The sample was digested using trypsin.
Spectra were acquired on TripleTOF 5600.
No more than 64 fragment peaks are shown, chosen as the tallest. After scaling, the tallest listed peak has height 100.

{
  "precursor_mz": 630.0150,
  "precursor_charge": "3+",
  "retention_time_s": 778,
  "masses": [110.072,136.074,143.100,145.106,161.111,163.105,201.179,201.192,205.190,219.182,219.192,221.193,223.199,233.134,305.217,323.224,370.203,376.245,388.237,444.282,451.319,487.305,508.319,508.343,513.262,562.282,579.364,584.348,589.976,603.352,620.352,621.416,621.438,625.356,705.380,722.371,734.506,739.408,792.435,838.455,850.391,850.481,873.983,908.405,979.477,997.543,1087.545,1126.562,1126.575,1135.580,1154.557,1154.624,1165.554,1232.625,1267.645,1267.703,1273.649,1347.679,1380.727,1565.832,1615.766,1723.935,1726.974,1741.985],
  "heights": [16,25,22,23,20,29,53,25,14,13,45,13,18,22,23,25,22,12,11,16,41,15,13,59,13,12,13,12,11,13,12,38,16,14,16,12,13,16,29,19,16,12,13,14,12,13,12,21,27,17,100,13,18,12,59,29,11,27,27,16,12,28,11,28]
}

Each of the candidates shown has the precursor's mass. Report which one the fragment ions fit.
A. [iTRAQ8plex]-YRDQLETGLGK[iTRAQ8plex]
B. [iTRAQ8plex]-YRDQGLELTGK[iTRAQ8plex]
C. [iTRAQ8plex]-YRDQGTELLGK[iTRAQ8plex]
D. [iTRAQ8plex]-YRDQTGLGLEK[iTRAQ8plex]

C, sequence [iTRAQ8plex]-YRDQGTELLGK[iTRAQ8plex]. Ion types: b and y; matched: 7 for A, 5 for B, 10 for C and 4 for D.

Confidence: confident
Fragment assignments:
1154.557	b7
1267.645	b8
508.343	y2
451.319	y1
621.416	y3
1380.727	b9
1126.575	a7
136.074	immonium Y
370.203	b3++
739.408	b3
513.262	b6++
734.506	y4
722.371	b3-NH3